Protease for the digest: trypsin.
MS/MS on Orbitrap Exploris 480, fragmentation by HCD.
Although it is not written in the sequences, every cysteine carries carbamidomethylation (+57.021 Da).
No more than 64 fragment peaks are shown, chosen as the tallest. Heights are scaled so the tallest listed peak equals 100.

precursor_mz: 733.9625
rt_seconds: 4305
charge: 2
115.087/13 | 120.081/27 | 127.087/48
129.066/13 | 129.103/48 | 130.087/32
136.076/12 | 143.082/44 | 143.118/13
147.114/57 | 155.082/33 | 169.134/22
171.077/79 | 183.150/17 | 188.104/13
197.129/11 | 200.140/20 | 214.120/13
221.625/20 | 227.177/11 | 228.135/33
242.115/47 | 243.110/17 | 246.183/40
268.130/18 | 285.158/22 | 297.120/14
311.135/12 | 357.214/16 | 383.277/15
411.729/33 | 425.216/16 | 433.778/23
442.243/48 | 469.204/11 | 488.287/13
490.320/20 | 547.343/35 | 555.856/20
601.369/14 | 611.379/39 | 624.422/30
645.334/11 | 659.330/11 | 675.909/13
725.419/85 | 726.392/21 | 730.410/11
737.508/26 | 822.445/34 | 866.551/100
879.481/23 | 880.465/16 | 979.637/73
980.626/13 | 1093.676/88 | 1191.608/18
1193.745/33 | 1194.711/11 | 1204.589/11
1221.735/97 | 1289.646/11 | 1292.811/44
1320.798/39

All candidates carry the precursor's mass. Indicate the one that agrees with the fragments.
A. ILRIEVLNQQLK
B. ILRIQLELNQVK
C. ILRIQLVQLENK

Candidate B.

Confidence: 0.99
Annotated peaks:
m/z 147.11: y(1)
m/z 246.18: y(2)
m/z 488.29: y(4)
m/z 601.37: y(5)
m/z 730.41: y(6)
m/z 227.18: b(2)
m/z 383.28: b(3)
m/z 624.42: b(5)
m/z 737.51: b(6)
m/z 866.55: b(7)
m/z 433.78: b(7)++
m/z 979.64: b(8)
m/z 490.32: b(8)++
m/z 1093.68: b(9)
m/z 547.34: b(9)++
m/z 1221.74: b(10)
m/z 611.38: b(10)++
m/z 1320.80: b(11)
m/z 129.10: y(1)-H2O
m/z 130.09: y(1)-NH3
m/z 357.21: y(3)-NH3
m/z 1193.75: a(10)
m/z 1292.81: a(11)
m/z 200.14: internal LN-CO
m/z 228.14: internal LN
m/z 243.11: internal NQ